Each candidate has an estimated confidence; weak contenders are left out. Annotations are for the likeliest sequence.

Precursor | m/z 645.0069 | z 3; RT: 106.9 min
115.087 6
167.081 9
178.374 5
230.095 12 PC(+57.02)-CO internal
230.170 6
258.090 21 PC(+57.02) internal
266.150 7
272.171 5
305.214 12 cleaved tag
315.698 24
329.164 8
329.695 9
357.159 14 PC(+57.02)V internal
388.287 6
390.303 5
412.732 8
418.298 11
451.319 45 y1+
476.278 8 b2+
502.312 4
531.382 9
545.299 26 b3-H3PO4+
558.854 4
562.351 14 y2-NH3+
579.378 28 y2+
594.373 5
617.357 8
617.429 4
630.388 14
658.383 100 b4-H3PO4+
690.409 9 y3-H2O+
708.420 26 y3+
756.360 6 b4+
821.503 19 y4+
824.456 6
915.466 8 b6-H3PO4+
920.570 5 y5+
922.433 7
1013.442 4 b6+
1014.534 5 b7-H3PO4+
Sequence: (+304.21)-GNS(+79.97)LPC(+57.02)VLEQK(+304.21) (99%)
Modifications: a TMTpro tag on the N-terminus, phosphorylation on S3, carbamidomethylation on C6 and a TMTpro tag on K11
Chemical formula: C68[13C]14H140N17[15N]4O27PS
Error: -2.5 ppm
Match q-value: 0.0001
From protein: Dematin (Dmtn, Q9WV69)
Neutral mass: 1931.999 Da

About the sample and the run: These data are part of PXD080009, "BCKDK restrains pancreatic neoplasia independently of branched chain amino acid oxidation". organism=Mus musculus. Recorded for this sample: material: pancreas tissue; extract: phosphopeptide enrichment (Fe-NTA). Digestion: trypsin. Mass spectrometer Orbitrap Fusion Lumos, fragmentation HCD.